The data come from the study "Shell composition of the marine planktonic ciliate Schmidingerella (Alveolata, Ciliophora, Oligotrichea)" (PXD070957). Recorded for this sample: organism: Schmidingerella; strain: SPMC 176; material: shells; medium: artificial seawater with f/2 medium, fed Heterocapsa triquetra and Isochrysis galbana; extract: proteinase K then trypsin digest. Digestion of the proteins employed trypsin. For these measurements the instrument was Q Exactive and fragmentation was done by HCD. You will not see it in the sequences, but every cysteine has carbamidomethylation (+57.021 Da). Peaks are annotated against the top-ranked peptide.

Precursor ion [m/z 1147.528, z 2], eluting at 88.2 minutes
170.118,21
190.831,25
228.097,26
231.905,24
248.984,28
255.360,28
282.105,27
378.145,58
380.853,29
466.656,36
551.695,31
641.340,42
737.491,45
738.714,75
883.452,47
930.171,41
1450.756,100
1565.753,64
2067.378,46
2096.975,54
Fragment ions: [(378.145, "y3"), (883.452, "b7"), (1450.756, "b12"), (1565.753, "b13")]
Proposed sequence: EIGLWFHPEELVDYTSCAQ
Probability: 60%
Close rivals: none close